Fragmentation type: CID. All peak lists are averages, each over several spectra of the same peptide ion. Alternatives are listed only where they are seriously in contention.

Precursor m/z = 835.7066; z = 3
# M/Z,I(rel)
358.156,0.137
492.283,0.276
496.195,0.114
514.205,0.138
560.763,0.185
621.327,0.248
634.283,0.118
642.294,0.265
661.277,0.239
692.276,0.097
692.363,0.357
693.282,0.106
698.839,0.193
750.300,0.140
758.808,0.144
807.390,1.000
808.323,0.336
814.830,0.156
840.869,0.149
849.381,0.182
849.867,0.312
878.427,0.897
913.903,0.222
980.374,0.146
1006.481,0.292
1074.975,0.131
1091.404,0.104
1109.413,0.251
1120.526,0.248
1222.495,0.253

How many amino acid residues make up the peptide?
22 residues in total.

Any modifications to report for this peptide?
Yes. What should be reported: deamidation on N8.

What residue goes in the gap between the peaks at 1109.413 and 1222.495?
The two peaks differ by 113.082; this matches leucine or isoleucine (L/I), residue mass 113.084.

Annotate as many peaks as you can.
358.156 is b3, 492.283 is y4, 514.205 is b5-18, 560.763 is y10^2, 621.327 is y5, 642.294 is y11^2, 661.277 is b6-18, 692.363 is y6, 698.839 is y12^2, 807.390 is y7, 808.323 is b7, 840.869 is y15-17^2, 849.381 is y15^2, 878.427 is y8, 913.903 is y16^2, 980.374 is b9, 1006.481 is y9, 1091.404 is b10-18, 1109.413 is b10, 1120.526 is y10, 1222.495 is b11

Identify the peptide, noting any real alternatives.
EDISSFEN(+0.98)GEIYNQADAEGFIR
Confidence: 99%

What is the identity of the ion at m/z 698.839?
Ion y12^2 is the peak at m/z 698.839: the last 12 residues (IYNQADAEGFIR), charge 2+.

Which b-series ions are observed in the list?
b3, b7, b9, b10 and b11.

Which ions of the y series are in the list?
y4, y5, y6, y7, y8, y9, y10, y11, y12, y15 and y16.